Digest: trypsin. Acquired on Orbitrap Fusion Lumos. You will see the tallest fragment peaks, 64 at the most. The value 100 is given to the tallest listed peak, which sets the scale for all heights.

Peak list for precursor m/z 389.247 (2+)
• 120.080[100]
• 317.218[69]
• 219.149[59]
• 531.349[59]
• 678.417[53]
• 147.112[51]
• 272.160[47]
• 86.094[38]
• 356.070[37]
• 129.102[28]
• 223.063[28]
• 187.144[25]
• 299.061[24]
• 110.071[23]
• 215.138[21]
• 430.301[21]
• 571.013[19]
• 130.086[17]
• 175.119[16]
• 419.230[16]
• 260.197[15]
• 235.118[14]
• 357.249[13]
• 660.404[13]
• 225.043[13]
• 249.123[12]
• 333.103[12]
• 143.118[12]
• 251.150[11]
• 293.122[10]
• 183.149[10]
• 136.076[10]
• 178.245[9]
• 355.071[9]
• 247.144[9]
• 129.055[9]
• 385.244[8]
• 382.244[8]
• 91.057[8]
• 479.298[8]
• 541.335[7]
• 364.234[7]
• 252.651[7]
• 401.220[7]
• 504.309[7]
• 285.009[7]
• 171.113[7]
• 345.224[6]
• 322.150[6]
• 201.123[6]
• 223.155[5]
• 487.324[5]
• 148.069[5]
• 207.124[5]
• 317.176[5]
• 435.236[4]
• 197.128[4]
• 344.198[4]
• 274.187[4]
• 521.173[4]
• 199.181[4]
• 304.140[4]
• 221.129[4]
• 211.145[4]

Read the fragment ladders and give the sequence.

With a charge of 2+, the precursor at m/z 389.247 amounts to 776.479 Da as a neutral molecule.

For the y series, read from the C-terminus and start from water plus a proton (19.018):
y1 147.112: +128.094 = K
y2 260.197: +113.085 = L/I
y3 317.218: +57.021 = G
y4 430.301: +113.083 = L/I
y5 531.349: +101.048 = T
y6 678.417: +147.068 = F
Remaining mass between the last y ion and MH+: 99.07 = V

VFTIGIK, calculated mass 776.480 Da, is the peptide that was matched. The ladders do not distinguish L from I.

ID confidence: firm, 99%
Ion assignments: {"y(1) +K": 147.112, "y(2) +I": 260.197, "y(3) +G": 317.218, "y(4) +I": 430.301, "y(5) +T": 531.349, "y(6) +F": 678.417, "b(2) +VF": 247.144, "y(1)-H2O": 129.102, "y(1)-NH3": 130.086, "y(6)-H2O": 660.404, "a(2)": 219.149, "internal IG-CO": 143.118, "internal IG": 171.113, "internal TI-CO": 187.144, "internal TI-H2O": 197.128, "internal TI": 215.138, "internal FT-CO": 221.129, "internal FT": 249.123, "internal TIG": 272.160, "internal TIGI": 385.244, "internal FTIG": 419.230, "imm F": 120.080}